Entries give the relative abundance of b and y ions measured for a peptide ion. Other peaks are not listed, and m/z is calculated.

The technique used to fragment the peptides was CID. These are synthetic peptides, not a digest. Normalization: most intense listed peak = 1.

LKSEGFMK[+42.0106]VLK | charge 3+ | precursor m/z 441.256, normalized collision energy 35
(529.37 1.00) (y4)
(660.41 0.75) (y5)
(330.71 0.62) (y5^2+)
(588.33 0.54) (b10^2+)
(359.27 0.53) (y3)
(662.35 0.47) (b6)
(432.75 0.45) (y7^2+)
(397.20 0.36) (b7^2+)
(331.68 0.34) (b6^2+)
(260.20 0.33) (y2)
(147.11 0.27) (y1)
(531.79 0.26) (b9^2+)
(604.84 0.24) (y10^2+)
(482.25 0.21) (b8^2+)
(404.24 0.18) (y6^2+)
(265.19 0.15) (y4^2+)
(242.19 0.14) (b2)
(540.79 0.14) (y9^2+)
(515.28 0.11) (b5)
(458.26 0.08) (b4)
(329.22 0.05) (b3)
(793.39 0.05) (b7)
(864.50 0.03) (y7)
(1062.57 0.03) (b9)
(229.63 0.02) (b4^2+)
(258.14 0.02) (b5^2+)
(497.28 0.02) (y8^2+)

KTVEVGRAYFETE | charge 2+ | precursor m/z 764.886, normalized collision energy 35
(691.36 1.00) (b12^2+)
(640.84 0.90) (b11^2+)
(972.44 0.52) (y8)
(1004.55 0.45) (b9)
(1071.51 0.35) (y9)
(1400.67 0.34) (y12)
(1299.62 0.27) (y11)
(1151.62 0.24) (b10)
(1280.66 0.22) (b11)
(1200.55 0.21) (y10)
(841.49 0.14) (b8)
(557.33 0.13) (b5)
(249.11 0.10) (y2)
(576.31 0.10) (b10^2+)
(700.84 0.10) (y12^2+)
(525.22 0.07) (y4)
(378.15 0.06) (y3)
(458.26 0.06) (b4)
(915.42 0.06) (y7)
(688.28 0.04) (y5)
(770.45 0.04) (b7)
(329.22 0.03) (b3)
(502.78 0.03) (b9^2+)
(614.35 0.03) (b6)
(486.72 0.02) (y8^2+)
(600.78 0.02) (y10^2+)
(230.15 0.01) (b2)
(650.31 0.01) (y11^2+)
(1381.71 0.01) (b12)

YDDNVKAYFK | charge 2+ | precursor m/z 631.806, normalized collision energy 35
(528.28 1.00) (y4)
(984.51 0.91) (y8)
(492.76 0.90) (y8^2+)
(394.12 0.85) (b3)
(457.24 0.61) (y3)
(735.33 0.47) (b6)
(969.43 0.36) (b8)
(279.10 0.35) (b2)
(294.18 0.35) (y2)
(869.49 0.35) (y7)
(1116.50 0.33) (b9)
(550.27 0.31) (y9^2+)
(806.37 0.25) (b7)
(485.22 0.22) (b8^2+)
(1099.54 0.20) (y9)
(435.25 0.13) (y7^2+)
(558.75 0.10) (b9^2+)
(607.24 0.09) (b5)
(508.17 0.08) (b4)
(656.38 0.04) (y5)
(755.45 0.04) (y6)
(368.17 0.02) (b6^2+)
(378.23 0.02) (y6^2+)

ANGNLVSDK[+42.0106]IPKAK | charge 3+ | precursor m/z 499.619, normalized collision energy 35
(656.34 1.00) (b7)
(514.31 0.78) (y9^2+)
(464.78 0.47) (y8^2+)
(570.85 0.24) (y10^2+)
(627.87 0.18) (y11^2+)
(713.41 0.17) (y13^2+)
(186.09 0.07) (b2)
(443.30 0.07) (y4)
(363.75 0.06) (y6^2+)
(421.26 0.05) (y7^2+)
(470.24 0.04) (b5)
(471.24 0.03) (b9^2+)
(675.87 0.02) (b13^2+)
(222.15 0.01) (y4^2+)
(243.11 0.01) (b3)
(357.15 0.01) (b4)
(771.36 0.01) (b8)

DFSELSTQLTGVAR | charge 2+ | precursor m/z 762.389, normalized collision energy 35
(744.44 1.00) (y7)
(592.26 0.62) (b5)
(704.88 0.58) (y13^2+)
(932.52 0.46) (y9)
(1045.60 0.33) (y10)
(631.34 0.29) (y12^2+)
(503.29 0.25) (y5)
(845.48 0.25) (y8)
(616.38 0.21) (y6)
(402.25 0.17) (y4)
(679.29 0.12) (b6)
(1021.48 0.12) (b9)
(1122.53 0.12) (b10)
(479.18 0.08) (b4)
(780.34 0.08) (b7)
(908.40 0.08) (b8)
(1278.62 0.08) (b12)
(587.82 0.04) (y11^2+)
(1349.66 0.04) (b13)

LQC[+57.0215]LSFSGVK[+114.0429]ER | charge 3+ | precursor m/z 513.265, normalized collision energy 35
(648.82 1.00) (y10^2+)
(546.30 0.28) (y3)
(242.15 0.15) (b2)
(395.21 0.13) (y6^2+)
(702.39 0.13) (y5)
(568.81 0.12) (y9^2+)
(712.85 0.11) (y11^2+)
(304.16 0.10) (y2)
(351.70 0.09) (y5^2+)
(645.37 0.09) (y4)
(789.42 0.09) (y6)
(402.18 0.08) (b3)
(468.75 0.08) (y7^2+)
(602.30 0.08) (b5)
(273.65 0.06) (y3^2+)
(323.19 0.05) (y4^2+)
(893.42 0.05) (b8)
(175.12 0.04) (y1)
(617.82 0.04) (b10^2+)
(682.34 0.04) (b11^2+)
(749.37 0.04) (b6)
(1023.52 0.03) (y8)
(836.40 0.02) (b7)
(936.49 0.02) (y7)

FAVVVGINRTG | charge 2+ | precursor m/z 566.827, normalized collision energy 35
(617.34 1.00) (y6)
(716.40 0.54) (y7)
(529.31 0.53) (b10^2+)
(516.32 0.51) (b5)
(417.25 0.37) (b4)
(478.79 0.30) (b9^2+)
(447.23 0.29) (y4)
(815.47 0.27) (y8)
(956.57 0.24) (b9)
(686.42 0.20) (b7)
(318.18 0.19) (b3)
(177.09 0.18) (y2)
(914.54 0.11) (y9)
(457.77 0.10) (y9^2+)
(219.11 0.09) (b2)
(573.34 0.08) (b6)
(560.32 0.07) (y5)
(985.58 0.07) (y10)
(333.19 0.05) (y3)
(800.47 0.04) (b8)
(358.71 0.01) (y7^2+)
(493.29 0.01) (y10^2+)

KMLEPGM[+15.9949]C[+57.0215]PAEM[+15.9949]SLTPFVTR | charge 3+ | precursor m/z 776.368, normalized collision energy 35
(913.42 1.00) (y16^2+)
(619.36 0.60) (y5)
(720.40 0.54) (y6)
(854.87 0.47) (b15^2+)
(502.27 0.39) (b4)
(804.35 0.33) (b14^2+)
(747.81 0.28) (b13^2+)
(920.52 0.21) (y8)
(704.29 0.18) (b12^2+)
(833.49 0.14) (y7)
(682.85 0.13) (y12^2+)
(762.86 0.13) (y13^2+)
(977.94 0.11) (y17^2+)
(1067.56 0.11) (y9)
(630.77 0.09) (b11^2+)
(1026.47 0.09) (b18^2+)
(803.38 0.08) (b7)
(963.41 0.07) (b8)
(1131.50 0.06) (b10)
(566.25 0.05) (b10^2+)
(1260.54 0.05) (b11)
(534.28 0.04) (y9^2+)
(1196.60 0.04) (y10)
(276.17 0.03) (y2)
(373.23 0.03) (b3)
(375.24 0.03) (y3)
(522.30 0.03) (y4)
(598.80 0.03) (y10^2+)
(310.18 0.02) (y5^2+)
(360.71 0.02) (y6^2+)
(599.32 0.02) (b5)
(656.34 0.02) (b6)
(836.38 0.02) (y14^2+)
(903.40 0.02) (b16^2+)
(976.93 0.02) (b17^2+)
(1034.48 0.02) (y18^2+)
(1076.99 0.02) (b19^2+)
(530.73 0.01) (b9^2+)
(864.89 0.01) (y15^2+)

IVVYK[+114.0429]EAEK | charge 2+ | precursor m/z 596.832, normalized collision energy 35
(490.76 1.00) (y7^2+)
(980.50 0.95) (y7)
(881.44 0.61) (y6)
(540.29 0.30) (y8^2+)
(213.16 0.29) (b2)
(718.37 0.29) (y5)
(476.24 0.15) (y4)
(1046.55 0.13) (b8)
(312.23 0.12) (b3)
(717.43 0.08) (b5)
(917.51 0.08) (b7)
(347.19 0.06) (y3)
(846.47 0.05) (b6)
(276.16 0.04) (y2)
(441.22 0.04) (y6^2+)
(475.29 0.04) (b4)
(1079.57 0.04) (y8)

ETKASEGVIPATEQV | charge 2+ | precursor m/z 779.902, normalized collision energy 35
(644.33 1.00) (y6)
(915.48 0.64) (b9)
(757.41 0.29) (y7)
(802.39 0.11) (b8)
(721.36 0.08) (b14^2+)
(646.30 0.04) (b6)
(913.50 0.04) (y9)
(1083.57 0.03) (b11)
(1313.66 0.03) (b13)
(664.86 0.02) (y13^2+)
(1184.62 0.02) (b12)
(476.24 0.01) (y4)
(703.33 0.01) (b7)
(1042.54 0.01) (y10)
(1129.57 0.01) (y11)
(1200.61 0.01) (y12)